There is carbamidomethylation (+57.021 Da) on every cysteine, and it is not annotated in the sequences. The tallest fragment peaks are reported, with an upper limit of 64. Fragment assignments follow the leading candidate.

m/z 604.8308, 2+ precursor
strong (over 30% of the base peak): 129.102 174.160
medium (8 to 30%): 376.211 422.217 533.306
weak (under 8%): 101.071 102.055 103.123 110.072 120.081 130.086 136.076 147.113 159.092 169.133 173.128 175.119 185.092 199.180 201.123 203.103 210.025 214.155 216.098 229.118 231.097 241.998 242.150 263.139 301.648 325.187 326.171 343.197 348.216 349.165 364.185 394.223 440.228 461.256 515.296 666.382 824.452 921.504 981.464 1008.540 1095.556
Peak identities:
  120.081 imm. F
  129.102 y1-18
  130.086 y1-17
  147.113 y1
  173.128 a2
  201.123 b2
  461.256 y9^2
  666.382 y6
  824.452 y8
  921.504 y9
  1008.540 y10
Top hit: SISPSAFASLTK
Est. probability: 90%
Mods: none; Elemental formula: C54H89N13O18; Monoisotopic mass: 1207.6449 Da; Error: +1.8 ppm; Observed mass: 1207.647 Da

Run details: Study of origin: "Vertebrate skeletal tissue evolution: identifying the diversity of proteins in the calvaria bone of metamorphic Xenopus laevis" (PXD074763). Origin (species): Xenopus laevis. The study characterises the protein composition of calvaria (frontoparietal) bone from metamorphic Xenopus laevis tadpoles, to compare variation between sister proteins produced by gene duplication. Bone matrix proteins were extracted sequentially with guanidine (E1) and then EDTA (E2) and analysed by shotgun proteomics. Experimental condition: material: calvaria bone (frontoparietal); time: stage NF60 (metamorphic tadpole). The protein sample was treated with trypsin for digestion. The instrument was Q Exactive HF-X. Where isotope peaks gave a fragment's charge, it was converted to its singly charged m/z.